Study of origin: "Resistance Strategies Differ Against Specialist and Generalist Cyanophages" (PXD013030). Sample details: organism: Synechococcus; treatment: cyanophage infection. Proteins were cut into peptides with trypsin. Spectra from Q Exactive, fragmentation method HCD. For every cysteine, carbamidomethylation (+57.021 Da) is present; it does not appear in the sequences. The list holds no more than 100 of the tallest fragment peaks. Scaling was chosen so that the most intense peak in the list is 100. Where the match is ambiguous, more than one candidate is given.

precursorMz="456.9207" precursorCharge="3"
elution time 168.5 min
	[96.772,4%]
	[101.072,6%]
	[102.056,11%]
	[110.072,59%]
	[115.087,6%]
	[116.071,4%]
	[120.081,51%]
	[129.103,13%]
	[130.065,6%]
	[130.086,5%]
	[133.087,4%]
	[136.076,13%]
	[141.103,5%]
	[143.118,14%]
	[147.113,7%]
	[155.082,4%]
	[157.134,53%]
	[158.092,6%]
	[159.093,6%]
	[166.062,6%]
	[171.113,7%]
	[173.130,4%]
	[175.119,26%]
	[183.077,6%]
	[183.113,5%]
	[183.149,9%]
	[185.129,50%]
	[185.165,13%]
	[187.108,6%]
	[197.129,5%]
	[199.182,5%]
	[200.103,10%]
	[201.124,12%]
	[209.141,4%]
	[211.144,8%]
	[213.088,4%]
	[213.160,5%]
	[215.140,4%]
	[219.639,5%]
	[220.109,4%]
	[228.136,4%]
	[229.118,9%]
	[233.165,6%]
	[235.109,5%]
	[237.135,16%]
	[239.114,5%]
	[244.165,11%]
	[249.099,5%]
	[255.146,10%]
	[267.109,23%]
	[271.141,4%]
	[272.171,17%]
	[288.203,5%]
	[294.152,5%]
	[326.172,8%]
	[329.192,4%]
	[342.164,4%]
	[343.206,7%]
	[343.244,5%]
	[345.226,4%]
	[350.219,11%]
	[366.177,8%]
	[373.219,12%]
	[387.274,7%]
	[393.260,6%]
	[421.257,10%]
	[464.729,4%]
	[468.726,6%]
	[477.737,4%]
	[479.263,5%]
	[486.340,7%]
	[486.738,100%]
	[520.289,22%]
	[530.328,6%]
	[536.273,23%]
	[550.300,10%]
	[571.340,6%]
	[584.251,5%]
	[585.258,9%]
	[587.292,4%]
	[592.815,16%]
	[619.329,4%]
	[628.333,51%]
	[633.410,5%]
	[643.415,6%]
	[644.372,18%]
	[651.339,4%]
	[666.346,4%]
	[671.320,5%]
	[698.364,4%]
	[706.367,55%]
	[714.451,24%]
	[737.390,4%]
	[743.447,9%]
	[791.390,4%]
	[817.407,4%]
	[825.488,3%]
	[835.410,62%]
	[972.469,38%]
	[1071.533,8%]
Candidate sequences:
* IALVHEWFTPR: 99%
Modifications: none
Error: +3.8 ppm
Bonds covered: 10 of 10
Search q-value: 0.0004
Residues the ladder does not order: none
Explained peaks: immonium E at 102.056 | immonium H at 110.072 | immonium F at 120.081 | a2 at 157.134 | y1-NH3 at 158.092 | immonium W at 159.093 | y1 at 175.119 | b2 at 185.129 | int LV-CO at 185.165 | int VH-CO at 209.141 | int LV at 213.160 | int VH at 237.135 | int HE-CO at 239.114 | int HE-H2O at 249.099 | y2-NH3 at 255.146 | int HE at 267.109 | y2 at 272.171 | int LVH at 350.219 | int VHE at 366.177 | y3 at 373.219 | int ALVH at 421.257 | y7-H2O++ at 477.737 | int LVHE at 479.263 | y7++ at 486.738 | y4 at 520.289 | y8++ at 536.273 | y9++ at 592.815 | y10-H2O++ at 619.329 | y10++ at 628.333 | y5 at 706.367 | y6-H2O at 817.407 | y6 at 835.410 | y7 at 972.469 | y8 at 1071.533